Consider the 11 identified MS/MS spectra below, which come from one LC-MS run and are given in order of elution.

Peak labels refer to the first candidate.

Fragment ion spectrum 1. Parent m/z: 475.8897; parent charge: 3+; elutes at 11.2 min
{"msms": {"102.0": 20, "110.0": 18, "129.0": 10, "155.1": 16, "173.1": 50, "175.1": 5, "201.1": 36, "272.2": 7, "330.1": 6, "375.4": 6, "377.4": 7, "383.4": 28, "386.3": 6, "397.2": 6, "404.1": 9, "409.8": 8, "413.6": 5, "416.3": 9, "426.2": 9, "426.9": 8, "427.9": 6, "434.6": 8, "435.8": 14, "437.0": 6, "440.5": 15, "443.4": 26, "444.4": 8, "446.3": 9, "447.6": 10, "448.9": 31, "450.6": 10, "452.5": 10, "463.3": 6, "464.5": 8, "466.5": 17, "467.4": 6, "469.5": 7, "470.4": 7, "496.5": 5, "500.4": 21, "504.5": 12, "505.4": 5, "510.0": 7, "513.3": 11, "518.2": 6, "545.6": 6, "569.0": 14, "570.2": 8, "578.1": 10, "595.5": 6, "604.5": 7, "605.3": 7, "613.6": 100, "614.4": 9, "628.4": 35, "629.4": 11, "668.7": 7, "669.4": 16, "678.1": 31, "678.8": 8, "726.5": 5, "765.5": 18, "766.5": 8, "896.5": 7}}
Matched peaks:
110.0 Imm-H
173.1 a2
175.1 y1
201.1 b2
383.4 y6++
386.3 y3
448.9 y7++
452.5 y11+++
500.4 y4
504.5 y8-H2O++
513.3 y8++
569.0 b10-H2O++ or y9-H2O++
578.1 y9++ or b10++
613.6 y10++
628.4 y5
629.4 y5 iso1
678.1 y11++
765.5 y6
766.5 y6 iso1
896.5 y7
ID: AEAEEMHKNNPR
Confidence: 99%
Lower-ranked matches: none in contention
PTMs: none
From protein: Transmembrane protein (TGME49_311230, A0A125YPQ0)
Species: Toxoplasma gondii

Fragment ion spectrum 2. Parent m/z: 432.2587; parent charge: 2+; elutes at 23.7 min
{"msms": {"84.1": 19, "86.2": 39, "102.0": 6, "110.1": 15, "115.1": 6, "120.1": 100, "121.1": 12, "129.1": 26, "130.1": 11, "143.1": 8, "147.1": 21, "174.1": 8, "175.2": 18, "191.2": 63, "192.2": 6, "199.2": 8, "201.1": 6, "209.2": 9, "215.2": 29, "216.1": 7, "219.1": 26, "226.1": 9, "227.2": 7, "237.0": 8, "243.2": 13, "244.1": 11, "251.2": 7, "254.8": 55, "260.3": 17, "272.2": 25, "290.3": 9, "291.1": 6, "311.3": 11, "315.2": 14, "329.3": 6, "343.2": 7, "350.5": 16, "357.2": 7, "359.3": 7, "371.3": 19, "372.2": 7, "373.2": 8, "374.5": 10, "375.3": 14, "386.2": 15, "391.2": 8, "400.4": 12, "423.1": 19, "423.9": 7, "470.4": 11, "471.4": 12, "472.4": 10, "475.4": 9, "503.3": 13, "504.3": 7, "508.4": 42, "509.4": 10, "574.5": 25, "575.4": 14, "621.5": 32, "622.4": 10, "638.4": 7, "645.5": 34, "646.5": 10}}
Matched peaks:
86.2 Imm-L/I
102.0 a1
110.1 Imm-H
175.2 y1
215.2 a2
243.2 b2
254.8 y4++
272.2 y2
311.3 y5++
371.3 y3
475.4 b4-H2O
508.4 y4
509.4 y4 iso1
574.5 b5-H2O
621.5 y5
622.4 y5 iso1
ID: EIIHVPR
Confidence: 95%
Lower-ranked matches: none in contention
PTMs: none
From protein: Uncharacterized protein (TGME49_272520, S8F506)
Species: Toxoplasma gondii

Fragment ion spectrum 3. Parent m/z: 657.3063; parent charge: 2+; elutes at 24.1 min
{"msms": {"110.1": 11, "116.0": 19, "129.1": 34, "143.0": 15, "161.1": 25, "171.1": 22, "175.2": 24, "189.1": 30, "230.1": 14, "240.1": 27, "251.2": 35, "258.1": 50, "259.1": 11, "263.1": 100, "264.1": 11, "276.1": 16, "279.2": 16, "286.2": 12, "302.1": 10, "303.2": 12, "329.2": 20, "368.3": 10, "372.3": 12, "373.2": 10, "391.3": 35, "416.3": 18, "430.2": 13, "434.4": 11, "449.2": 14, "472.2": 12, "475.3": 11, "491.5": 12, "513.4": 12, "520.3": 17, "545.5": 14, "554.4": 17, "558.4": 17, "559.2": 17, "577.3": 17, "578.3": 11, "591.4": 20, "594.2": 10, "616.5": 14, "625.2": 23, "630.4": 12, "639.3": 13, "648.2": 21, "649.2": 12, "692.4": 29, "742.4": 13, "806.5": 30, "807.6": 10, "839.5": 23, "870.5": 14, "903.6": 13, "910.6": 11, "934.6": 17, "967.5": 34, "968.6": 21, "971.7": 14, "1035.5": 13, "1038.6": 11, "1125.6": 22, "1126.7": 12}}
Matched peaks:
161.1 a2
171.1 b2-H2O
189.1 b2
258.1 b3-H2O
263.1 y2
276.1 b3
329.2 b4-H2O
391.3 y3
475.3 b6
520.3 y4
591.4 y5
692.4 y6
839.5 y7
910.6 y8
967.5 y9
968.6 y9 iso1
1038.6 y10
1125.6 y11
1126.7 y11 iso1
ID: STSAGAM[Oxidation]TAEKPF
Confidence: 99%
Lower-ranked matches: none in contention
PTMs: oxidation on M7
From protein: ATPTG10-like domain-containing protein (TGME49_214930, A0A125YMA8)
Species: Toxoplasma gondii

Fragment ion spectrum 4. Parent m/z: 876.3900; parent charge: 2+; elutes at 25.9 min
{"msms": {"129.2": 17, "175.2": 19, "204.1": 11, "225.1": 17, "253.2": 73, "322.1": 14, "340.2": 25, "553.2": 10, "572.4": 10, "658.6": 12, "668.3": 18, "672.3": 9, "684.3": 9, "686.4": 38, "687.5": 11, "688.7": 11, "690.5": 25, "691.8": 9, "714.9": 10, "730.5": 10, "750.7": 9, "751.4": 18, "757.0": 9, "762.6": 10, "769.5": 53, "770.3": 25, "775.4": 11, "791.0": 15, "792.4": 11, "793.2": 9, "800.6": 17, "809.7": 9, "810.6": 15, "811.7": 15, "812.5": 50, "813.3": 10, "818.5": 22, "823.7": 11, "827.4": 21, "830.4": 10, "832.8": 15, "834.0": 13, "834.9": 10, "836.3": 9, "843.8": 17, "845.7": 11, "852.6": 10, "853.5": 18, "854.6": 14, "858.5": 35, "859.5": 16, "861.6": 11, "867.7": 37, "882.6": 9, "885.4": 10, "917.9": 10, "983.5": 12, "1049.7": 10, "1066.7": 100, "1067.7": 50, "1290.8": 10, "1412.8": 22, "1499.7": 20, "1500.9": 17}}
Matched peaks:
175.2 y1
225.1 a2
253.2 b2
322.1 b3-H2O
340.2 b3
668.3 b7-H2O
672.3 y5
686.4 b7
687.5 b7 iso1
750.7 y14++
769.5 y6
770.3 y6 iso1
867.7 prec-H2O++
882.6 y7
983.5 b10
1066.7 y9
1067.7 y9 iso1
1412.8 y13
1499.7 y14
1500.9 y14 iso1
ID: DHSSGSDPSLPSSHWR
Confidence: 99%
Lower-ranked matches: none in contention
PTMs: none
From protein: Alpha-carbonic anhydrase domain-containing protein (TGME49_297070, S8FBC4)
Species: Toxoplasma gondii

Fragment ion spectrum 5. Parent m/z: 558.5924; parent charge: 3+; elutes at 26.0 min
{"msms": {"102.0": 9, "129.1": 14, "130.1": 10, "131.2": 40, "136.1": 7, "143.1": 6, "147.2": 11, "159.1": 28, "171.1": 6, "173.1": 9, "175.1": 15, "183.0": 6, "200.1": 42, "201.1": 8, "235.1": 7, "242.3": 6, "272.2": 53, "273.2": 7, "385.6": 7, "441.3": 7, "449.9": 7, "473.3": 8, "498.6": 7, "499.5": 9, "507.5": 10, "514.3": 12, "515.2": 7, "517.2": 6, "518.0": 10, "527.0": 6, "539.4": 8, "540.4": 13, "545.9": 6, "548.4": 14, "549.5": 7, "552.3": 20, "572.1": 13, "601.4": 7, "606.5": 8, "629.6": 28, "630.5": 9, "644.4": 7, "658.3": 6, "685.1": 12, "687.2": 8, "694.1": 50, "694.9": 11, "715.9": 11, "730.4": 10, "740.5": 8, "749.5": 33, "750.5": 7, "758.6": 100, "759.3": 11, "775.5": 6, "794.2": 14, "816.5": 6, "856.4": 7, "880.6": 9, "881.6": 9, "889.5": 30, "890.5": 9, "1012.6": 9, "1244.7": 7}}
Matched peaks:
131.2 a2
159.1 b2
175.1 y1
272.2 y2
449.9 y7++
507.5 y8++
514.3 y4
572.1 y9++ or b10-H2O++
629.6 y10++
694.1 y11++
749.5 y12-H2O++
758.6 y12++
794.2 y13++
ID: SAEEDEDREVLEPR
Confidence: 99%
Lower-ranked matches: none in contention
PTMs: none
From protein: Regulator of chromosome condensation RCC1 (TGME49_213900, A0A125YSM6)
Species: Toxoplasma gondii

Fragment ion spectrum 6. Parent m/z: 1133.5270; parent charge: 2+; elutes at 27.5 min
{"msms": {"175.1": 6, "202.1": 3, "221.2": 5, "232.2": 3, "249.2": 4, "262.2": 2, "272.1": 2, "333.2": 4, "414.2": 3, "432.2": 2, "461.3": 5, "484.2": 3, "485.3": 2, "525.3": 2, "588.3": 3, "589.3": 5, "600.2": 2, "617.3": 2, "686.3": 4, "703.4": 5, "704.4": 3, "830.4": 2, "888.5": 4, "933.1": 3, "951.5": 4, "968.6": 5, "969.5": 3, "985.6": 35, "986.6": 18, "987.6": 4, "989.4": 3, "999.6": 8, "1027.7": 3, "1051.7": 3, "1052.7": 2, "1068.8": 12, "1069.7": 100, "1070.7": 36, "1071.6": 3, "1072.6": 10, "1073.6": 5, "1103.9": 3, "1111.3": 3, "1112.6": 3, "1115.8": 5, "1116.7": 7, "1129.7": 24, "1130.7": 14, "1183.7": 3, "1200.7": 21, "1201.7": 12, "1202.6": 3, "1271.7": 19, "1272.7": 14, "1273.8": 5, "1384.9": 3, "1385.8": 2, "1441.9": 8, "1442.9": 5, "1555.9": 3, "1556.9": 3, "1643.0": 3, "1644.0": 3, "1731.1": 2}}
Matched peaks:
175.1 y1
221.2 a2
232.2 y2
249.2 b2
333.2 y3
432.2 b4-H2O
461.3 y4
589.3 y5
686.3 y6-NH3
703.4 y6
704.4 y6 iso1
888.5 y8
968.6 y9-NH3
969.5 y9-NH3 iso1
985.6 y9
986.6 y9 iso1
1072.6 y10
1073.6 y10 iso1
1112.6 y11-NH3
1129.7 y11
1130.7 y11 iso1
1183.7 y12-NH3
1200.7 y12
1201.7 y12 iso1
1271.7 y13
1272.7 y13 iso1
1384.9 y14
1385.8 y14 iso1
1441.9 y15
1442.9 y15 iso1
1555.9 y16
1556.9 y16 iso1
1643.0 y17
1644.0 y17 iso1
ID: TFNSSSSNGLAAGSPGQNQQTGR
Confidence: 99%
Lower-ranked matches: none in contention
PTMs: none
From protein: RNA helicase (DDX3X, A0A125YSI7)
Species: Toxoplasma gondii

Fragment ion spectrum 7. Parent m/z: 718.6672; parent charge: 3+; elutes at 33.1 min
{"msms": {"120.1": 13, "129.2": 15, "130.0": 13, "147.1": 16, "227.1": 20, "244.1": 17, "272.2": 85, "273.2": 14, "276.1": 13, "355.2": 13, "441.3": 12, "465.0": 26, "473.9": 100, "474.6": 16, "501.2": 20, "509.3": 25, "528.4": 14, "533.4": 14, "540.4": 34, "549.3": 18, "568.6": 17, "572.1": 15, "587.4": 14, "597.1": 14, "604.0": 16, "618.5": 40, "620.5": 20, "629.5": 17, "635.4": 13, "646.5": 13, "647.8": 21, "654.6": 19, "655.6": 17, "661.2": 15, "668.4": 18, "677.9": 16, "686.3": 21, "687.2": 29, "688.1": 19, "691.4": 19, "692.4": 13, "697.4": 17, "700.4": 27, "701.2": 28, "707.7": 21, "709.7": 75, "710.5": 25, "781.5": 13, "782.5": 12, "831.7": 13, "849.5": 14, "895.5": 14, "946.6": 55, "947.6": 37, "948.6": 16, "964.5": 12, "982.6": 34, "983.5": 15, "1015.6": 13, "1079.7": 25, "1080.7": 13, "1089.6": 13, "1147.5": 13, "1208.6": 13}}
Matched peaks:
120.1 Imm-F
244.1 b3
276.1 y2
473.9 y9++
540.4 b12++
549.3 b6
691.4 y6
849.5 y8
895.5 b10
946.6 y9
947.6 y9 iso1
964.5 b11-H2O
982.6 b11
983.5 b11 iso1
1079.7 b12
1080.7 b12 iso1
1208.6 b13
ID: DGAAPHFAGASPEPGTQGETTR
Confidence: 90%
Lower-ranked matches: none in contention
PTMs: none
From protein: Uncharacterized protein (TGME49_295650, A0A125YFC5)
Species: Toxoplasma gondii

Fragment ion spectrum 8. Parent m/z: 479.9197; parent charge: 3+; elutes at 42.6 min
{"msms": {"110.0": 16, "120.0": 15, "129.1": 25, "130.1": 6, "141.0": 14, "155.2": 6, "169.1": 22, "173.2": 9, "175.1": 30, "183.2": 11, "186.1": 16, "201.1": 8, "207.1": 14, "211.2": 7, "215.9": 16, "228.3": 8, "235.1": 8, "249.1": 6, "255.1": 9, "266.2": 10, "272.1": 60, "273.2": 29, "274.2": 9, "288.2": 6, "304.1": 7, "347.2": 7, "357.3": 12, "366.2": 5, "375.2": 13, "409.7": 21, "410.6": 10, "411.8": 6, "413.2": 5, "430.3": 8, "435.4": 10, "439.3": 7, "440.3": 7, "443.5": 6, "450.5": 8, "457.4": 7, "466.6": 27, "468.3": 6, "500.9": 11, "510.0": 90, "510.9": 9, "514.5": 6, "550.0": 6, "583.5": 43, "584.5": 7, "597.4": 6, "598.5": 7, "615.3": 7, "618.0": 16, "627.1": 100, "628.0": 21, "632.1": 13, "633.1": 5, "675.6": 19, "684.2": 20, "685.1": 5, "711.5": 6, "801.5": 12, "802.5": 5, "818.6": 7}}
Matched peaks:
120.0 Imm-F
169.1 b2-NH3
175.1 y1
186.1 b2
215.9 y3++
255.1 b3-H2O
366.2 y6++
409.7 y7++
413.2 y3-NH3
430.3 y3
466.6 y8++
510.0 y9++
583.5 y10++
615.3 y5-NH3
618.0 y11-H2O++
627.1 y11++
684.2 y12++
818.6 y7
ID: ANSFSLSVSDVRR
Confidence: 99%
Lower-ranked matches: none in contention
PTMs: none
From protein: Uncharacterized protein (TGME49_229640, S8F075)
Species: Toxoplasma gondii

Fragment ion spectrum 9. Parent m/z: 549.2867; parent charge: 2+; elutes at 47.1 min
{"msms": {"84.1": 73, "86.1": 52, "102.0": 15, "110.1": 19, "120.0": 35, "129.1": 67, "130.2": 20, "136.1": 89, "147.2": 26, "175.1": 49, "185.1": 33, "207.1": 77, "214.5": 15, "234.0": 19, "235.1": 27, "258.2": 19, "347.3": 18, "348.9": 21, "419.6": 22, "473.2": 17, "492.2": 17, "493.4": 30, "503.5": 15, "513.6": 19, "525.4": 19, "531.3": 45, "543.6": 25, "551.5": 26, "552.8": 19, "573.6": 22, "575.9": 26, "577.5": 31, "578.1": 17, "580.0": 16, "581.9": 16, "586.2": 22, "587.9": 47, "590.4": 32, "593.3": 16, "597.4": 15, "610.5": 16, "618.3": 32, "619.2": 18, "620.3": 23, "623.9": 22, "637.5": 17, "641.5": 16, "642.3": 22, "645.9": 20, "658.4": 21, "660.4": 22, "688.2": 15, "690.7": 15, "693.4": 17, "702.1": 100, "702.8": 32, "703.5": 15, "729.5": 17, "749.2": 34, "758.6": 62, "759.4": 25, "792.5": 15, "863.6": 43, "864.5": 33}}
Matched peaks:
86.1 Imm-L/I
129.1 y1-H2O
136.1 Imm-Y
147.2 y1
207.1 a2
234.0 y2
235.1 b2
347.3 y3
531.3 y5
618.3 y6
749.2 y7
863.6 y8
ID: AYNMSIALSK
Confidence: 99%
Lower-ranked matches: none in contention
PTMs: none
From protein: Formin FRM1 (FRM1, S8F5G6)
Species: Toxoplasma gondii

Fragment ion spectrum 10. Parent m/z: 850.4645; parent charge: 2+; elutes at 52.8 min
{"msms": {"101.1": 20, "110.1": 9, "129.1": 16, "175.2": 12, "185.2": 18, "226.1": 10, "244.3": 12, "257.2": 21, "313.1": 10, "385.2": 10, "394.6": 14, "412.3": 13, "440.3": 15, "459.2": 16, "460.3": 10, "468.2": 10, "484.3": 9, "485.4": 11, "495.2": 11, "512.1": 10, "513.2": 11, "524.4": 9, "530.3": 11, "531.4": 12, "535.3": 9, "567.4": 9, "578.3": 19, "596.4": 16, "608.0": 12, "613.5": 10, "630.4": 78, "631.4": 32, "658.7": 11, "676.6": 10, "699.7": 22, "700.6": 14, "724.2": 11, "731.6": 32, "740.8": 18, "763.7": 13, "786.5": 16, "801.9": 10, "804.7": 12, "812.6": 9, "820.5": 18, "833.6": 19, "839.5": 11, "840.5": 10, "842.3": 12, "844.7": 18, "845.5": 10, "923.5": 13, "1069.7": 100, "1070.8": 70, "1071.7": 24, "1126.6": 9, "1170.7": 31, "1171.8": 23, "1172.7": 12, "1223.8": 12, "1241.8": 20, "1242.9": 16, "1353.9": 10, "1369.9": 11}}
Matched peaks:
129.1 y1-H2O
175.2 a2
185.2 b2-H2O
313.1 b3-H2O
459.2 b4
513.2 b5-NH3
530.3 b5
613.5 b6-H2O or y6-NH3
630.4 y6
731.6 y7
839.5 b8-NH3
844.7 y8
845.5 y8 iso1
1069.7 y10
1070.8 y10 iso1
1170.7 y11
1171.8 y11 iso1
1223.8 y12-H2O
1241.8 y12
1242.9 y12 iso1
1369.9 y13
ID: TTQQATPQLTPSSLVK
Confidence: 90%
Lower-ranked matches: none in contention
PTMs: none
From protein: Pyruvate phosphate dikinase, pep/pyruvate binding domain-containing protein (TGME49_290960, S8EX81)
Species: Toxoplasma gondii

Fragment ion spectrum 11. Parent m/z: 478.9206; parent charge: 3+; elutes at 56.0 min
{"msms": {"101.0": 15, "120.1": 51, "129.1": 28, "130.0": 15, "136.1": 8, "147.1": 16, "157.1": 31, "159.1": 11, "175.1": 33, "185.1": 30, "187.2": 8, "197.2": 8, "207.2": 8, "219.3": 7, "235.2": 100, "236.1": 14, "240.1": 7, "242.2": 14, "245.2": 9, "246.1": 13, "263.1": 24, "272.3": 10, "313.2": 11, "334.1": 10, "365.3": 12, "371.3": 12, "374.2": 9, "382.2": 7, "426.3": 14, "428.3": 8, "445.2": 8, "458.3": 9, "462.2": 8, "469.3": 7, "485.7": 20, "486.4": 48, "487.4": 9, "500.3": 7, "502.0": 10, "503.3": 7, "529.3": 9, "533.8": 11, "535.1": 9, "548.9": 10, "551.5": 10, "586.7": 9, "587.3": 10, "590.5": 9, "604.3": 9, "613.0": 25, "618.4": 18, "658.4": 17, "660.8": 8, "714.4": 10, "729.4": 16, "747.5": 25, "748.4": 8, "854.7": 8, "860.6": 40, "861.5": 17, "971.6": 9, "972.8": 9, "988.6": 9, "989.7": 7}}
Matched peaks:
120.1 Imm-F
129.1 y1-H2O
147.1 y1
235.2 a2
245.2 b2-H2O
246.1 y2
263.1 b2
334.1 b3
374.2 y3 or y6++
503.3 y4
551.5 y9++
618.4 y5
729.4 y6-H2O
747.5 y6
748.4 y6 iso1
860.6 y7
861.5 y7 iso1
988.6 y8
ID: DFALQLEDEKVK
Confidence: 99%
Lower-ranked matches: none in contention
PTMs: none
From protein: EF hand domain-containing protein (TGME49_227800, S8GFP6)
Species: Toxoplasma gondii

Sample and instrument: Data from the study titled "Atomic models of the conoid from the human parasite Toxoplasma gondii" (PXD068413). Origin (species): Toxoplasma gondii. The peptides result from digestion with trypsin. Instrument used: Orbitrap Eclipse. Low-resolution MS/MS; allow 0.5 m/z on fragment masses.